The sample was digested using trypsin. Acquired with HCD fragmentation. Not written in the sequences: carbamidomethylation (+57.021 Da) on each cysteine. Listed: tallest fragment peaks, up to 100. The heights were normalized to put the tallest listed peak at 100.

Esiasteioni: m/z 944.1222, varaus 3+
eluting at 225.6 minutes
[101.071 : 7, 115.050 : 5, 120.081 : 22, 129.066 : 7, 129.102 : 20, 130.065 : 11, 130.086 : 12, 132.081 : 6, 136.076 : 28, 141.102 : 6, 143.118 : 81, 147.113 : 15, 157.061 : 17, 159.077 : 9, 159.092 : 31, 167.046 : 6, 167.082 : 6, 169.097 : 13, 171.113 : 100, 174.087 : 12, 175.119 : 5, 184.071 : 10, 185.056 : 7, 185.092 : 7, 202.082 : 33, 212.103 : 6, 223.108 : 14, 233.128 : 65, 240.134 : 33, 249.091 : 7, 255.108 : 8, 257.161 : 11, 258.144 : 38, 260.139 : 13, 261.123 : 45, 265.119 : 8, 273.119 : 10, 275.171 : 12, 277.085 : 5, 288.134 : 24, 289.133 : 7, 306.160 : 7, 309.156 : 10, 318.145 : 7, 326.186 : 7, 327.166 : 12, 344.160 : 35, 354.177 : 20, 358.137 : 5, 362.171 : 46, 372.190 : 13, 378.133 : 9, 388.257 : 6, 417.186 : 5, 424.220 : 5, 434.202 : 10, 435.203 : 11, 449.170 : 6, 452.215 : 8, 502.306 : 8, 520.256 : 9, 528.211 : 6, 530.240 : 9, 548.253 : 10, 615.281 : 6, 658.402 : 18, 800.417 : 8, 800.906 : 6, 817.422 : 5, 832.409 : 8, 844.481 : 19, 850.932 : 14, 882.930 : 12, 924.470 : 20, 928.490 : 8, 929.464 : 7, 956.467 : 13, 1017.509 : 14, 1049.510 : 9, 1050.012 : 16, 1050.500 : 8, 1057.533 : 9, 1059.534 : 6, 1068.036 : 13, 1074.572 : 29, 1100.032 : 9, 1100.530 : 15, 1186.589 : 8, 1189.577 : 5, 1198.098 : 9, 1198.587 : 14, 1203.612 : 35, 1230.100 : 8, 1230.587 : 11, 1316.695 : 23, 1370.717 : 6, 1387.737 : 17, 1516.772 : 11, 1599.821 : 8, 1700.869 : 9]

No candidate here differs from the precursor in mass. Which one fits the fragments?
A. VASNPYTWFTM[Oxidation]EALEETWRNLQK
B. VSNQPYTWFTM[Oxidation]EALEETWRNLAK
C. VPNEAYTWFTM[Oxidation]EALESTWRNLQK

Candidate A. Matching the b and y ions to the spectrum gives 20 for A, 1 for B and 6 for C.

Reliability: 99%
Labelled peaks:
147.113	y1
275.171	y2
388.257	y3
502.306	y4
658.402	y5
844.481	y6
1074.572	y8
1203.612	y9
1316.695	y10
1387.737	y11
1516.772	y12
832.409	y13^2+
882.930	y14^2+
956.467	y15^2+
1049.510	y16^2+
1100.032	y17^2+
1230.100	y19^2+
171.113	b2
258.144	b3
372.190	b4
129.102	y1-18
130.086	y1-17
257.161	y2-18
928.490	y7-17
1057.533	y8-17
1186.589	y9-17
1370.717	y11-17
1599.821	y13-64
1700.869	y14-64
850.932	y14-64^2+
924.470	y15-64^2+
1017.509	y16-64^2+
1068.036	y17-64^2+
1198.098	y19-64^2+
240.134	b3-18
354.177	b4-18
452.215	b5-17
615.281	b6-17
143.118	a2
159.077	int. AS
174.087	int. SN-28
184.071	int. SN-18
202.082	int. SN
212.103	int. NP
233.128	int. PY-28
249.091	int. TM[Oxidation]
255.108	int. ASN-18
260.139	int. TW-28
261.123	int. PY
265.119	int. YT
273.119	int. ASN
277.085	int. M[Oxidation]E
288.134	int. TW
344.160	int. PYT-18
362.171	int. PYT
378.133	int. TM[Oxidation]E
435.203	int. TWF
449.170	int. TM[Oxidation]EA
548.253	int. PYTW
101.071	immonium Q
120.081	immonium F
136.076	immonium Y
159.092	immonium W
1050.012	y16^2+ isotope
1100.530	y17^2+ isotope